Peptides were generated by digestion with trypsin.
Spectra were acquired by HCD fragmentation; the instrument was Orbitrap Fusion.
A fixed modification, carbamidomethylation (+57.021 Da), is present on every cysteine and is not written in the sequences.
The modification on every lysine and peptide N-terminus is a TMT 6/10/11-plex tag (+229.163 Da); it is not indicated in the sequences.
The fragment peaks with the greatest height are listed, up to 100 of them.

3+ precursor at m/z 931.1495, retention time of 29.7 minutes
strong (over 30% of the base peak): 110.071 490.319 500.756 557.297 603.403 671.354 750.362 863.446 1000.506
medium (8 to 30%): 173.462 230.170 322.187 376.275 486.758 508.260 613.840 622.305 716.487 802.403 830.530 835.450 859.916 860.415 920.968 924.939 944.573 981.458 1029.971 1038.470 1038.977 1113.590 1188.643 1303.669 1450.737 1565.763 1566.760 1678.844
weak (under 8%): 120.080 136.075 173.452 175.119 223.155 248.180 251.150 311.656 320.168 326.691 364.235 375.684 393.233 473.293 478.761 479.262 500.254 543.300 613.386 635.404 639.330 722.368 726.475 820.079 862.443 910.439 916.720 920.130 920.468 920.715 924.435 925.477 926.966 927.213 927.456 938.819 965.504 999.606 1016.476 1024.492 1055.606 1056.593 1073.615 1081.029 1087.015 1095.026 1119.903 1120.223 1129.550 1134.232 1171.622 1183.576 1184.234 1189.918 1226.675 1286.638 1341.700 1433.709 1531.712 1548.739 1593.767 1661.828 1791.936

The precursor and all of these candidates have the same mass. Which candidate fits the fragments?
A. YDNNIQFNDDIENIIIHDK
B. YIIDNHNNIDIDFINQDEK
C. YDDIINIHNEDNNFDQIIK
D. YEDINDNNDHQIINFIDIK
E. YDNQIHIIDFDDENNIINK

Candidate E, YDNQIHIIDFDDENNIINK.

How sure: secure
Explained peaks: y1 376.275, y2 490.319, y3 603.403, y4 716.487, y5 830.530, y6 944.573, y7 1073.615, y8 1188.643, y9 1303.669, y10 1450.737, y11 1565.763, y12 1678.844, y13 1791.936, b1 393.233, b2 508.260, b3 622.305, b4 750.362, b5 863.446, b6 1000.506, b6^2 500.756, b7 1113.590, b7^2 557.297, b8 1226.675, b8^2 613.840, b9 1341.700, b9^2 671.354, b11^2 802.403, b12^2 859.916, b13^2 924.435, b14^2 981.458, b15^2 1038.470, b16^2 1095.026, y2-17 473.293, y7-18 1055.606, y7-17 1056.593, y8-17 1171.622, y9-17 1286.638, y10-17 1433.709, y11-17 1548.739, y12-17 1661.828, b15-17^2 1029.971, a4 722.368, a5 835.450, parent-17^3 925.477, int(IH-28) 223.155, int(IH) 251.150, int(IHI) 364.235, int(HIID) 479.262, imm. H 110.071, imm. F 120.080, imm. Y 136.075, cleaved tag 230.170, b12^2 13C 860.415, b13^2 13C 924.939, b15^2 13C 1038.977, y11 13C 1566.760